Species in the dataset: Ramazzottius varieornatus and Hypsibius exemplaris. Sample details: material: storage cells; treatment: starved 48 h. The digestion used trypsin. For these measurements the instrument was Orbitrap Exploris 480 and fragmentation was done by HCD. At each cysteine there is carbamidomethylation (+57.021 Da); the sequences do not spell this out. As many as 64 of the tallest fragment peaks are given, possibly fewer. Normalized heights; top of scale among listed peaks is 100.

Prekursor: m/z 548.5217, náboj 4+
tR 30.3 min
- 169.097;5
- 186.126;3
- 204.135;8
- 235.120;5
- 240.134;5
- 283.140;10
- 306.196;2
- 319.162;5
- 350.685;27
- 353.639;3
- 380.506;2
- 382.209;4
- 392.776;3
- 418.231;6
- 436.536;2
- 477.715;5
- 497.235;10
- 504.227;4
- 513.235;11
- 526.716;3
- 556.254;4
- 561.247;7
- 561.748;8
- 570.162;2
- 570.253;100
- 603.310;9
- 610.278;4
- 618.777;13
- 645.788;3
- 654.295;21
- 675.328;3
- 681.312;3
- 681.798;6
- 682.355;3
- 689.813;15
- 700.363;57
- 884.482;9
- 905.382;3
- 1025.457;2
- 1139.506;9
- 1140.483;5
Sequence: PHHTHEQSANPAALPGQVDGK
ID confidence: high
Monoisotopic mass: 2190.0566 Da
Error: +0.5 ppm
Protein match: Uncharacterized protein (RvY_12774-1, A0A1D1VKN4)
Position in protein: 2-22
Species: Ramazzottius varieornatus
Precursor neutral mass: 2190.058 Da
Residues the ladder does not order: P1-H2, H3-H5, E6-S8, G16-Q17, G20-K21
What each peak is:
* 204.135 = y2
* 319.162 = y3
* 418.231 = y4
* 603.310 = y6
* 700.363 = y7
* 350.685 = y7^2
* 884.482 = y9
* 235.120 = b2
* 610.278 = b5
* 477.715 = b8^2
* 1025.457 = b9
* 513.235 = b9^2
* 1139.506 = b10
* 570.253 = b10^2
* 380.506 = b10^3
* 618.777 = b11^2
* 654.295 = b12^2
* 436.536 = b12^3
* 689.813 = b13^2
* 186.126 = y2-H2O
* 682.355 = y7-H2O
* 504.227 = b9-H2O^2
* 561.247 = b10-H2O^2
* 561.748 = b10-NH3^2
* 645.788 = b12-NH3^2
* 681.312 = b13-NH3^2
* 169.097 = int. PA
* 240.134 = int. PAA
* 283.140 = int. ANP
* 382.209 = int. PGQV
* 497.235 = int. PGQVD